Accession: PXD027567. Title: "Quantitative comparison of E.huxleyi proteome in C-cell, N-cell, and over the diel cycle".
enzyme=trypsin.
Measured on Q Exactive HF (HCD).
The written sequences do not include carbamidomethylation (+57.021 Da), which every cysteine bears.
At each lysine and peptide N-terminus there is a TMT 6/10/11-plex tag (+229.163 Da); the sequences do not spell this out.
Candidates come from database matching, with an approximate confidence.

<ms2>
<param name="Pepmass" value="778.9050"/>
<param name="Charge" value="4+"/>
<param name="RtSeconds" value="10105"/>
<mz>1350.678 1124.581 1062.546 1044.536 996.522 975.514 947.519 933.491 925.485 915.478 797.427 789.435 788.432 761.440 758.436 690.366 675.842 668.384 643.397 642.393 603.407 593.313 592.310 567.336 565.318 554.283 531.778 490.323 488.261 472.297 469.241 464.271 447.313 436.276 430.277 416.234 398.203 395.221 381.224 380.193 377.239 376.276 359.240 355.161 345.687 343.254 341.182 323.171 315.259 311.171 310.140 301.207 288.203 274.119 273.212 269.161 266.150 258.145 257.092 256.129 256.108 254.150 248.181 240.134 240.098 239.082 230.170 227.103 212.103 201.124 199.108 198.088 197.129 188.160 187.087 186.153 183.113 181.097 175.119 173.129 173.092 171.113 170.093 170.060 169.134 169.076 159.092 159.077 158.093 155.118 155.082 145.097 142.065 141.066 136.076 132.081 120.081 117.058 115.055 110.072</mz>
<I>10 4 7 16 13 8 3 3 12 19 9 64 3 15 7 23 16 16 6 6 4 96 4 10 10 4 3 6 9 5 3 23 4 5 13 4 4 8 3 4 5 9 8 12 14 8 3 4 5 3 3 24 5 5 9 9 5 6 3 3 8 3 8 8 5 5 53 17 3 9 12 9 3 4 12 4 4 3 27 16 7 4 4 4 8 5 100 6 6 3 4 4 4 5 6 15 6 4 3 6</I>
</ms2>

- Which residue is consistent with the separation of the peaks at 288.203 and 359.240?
  The difference is 71.037, which corresponds to alanine (A), residue mass 71.037.

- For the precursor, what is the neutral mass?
  It is 3111.591 Da, since (m/z − 1.00728) × 4 gives that value.

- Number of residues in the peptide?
  Peptide length = 27 residues.

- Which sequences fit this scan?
  * AYEPVWSIGTGVTATPEQAQETHAAIR (prob. 0.99)

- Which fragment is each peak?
  imm(H) at 110.072 | imm(Y) at 136.076 | int GT-H2O at 141.066 | int TA-CO at 145.097 | int TA-H2O at 155.082 | y1-NH3 at 158.093 | int GT at 159.077 | imm(W) at 159.092 | int PV-CO at 169.134 | int IG at 171.113 | int TA at 173.092 | int SI-CO at 173.129 | y1 at 175.119 | int TP-H2O at 181.097 | int SI-H2O at 183.113 | int PV at 197.129 | int TP at 199.108 | int SI at 201.124 | int EP at 227.103 | intact tag at 230.170 | int SIG-H2O at 240.134 | int WS-H2O at 256.108 | int SIG at 258.145 | a1 at 273.212 | int WS at 274.119 | y2 at 288.203 | b1 at 301.207 | int PEQ at 355.161 | y3 at 359.240 | y4 at 430.277 | a2 at 436.276 | b2 at 464.271 | y10-NH3++ at 554.283 | a3 at 565.318 | y5 at 567.336 | b3 at 593.313 | y6 at 668.384 | y12++ at 675.842 | b4 at 690.366 | a5 at 761.440 | b5 at 789.435 | y7 at 797.427 | y8 at 925.485 | a6 at 947.519 | b6 at 975.514 | y9 at 996.522 | b7-H2O at 1044.536 | b7 at 1062.546 | y10 at 1124.581 | y12 at 1350.678

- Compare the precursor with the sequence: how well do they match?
  With a calculated m/z of 778.9030, the error comes to +2.6 ppm.

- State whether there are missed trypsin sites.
  Zero missed sites.

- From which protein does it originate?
  Triosephosphate isomerase (EMIHUDRAFT_438339, R1BGG4), residues 168 to 194; it is shared, with other genes numbering 1.

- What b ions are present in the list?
  b1, b2, b3, b4, b5, b6 and b7.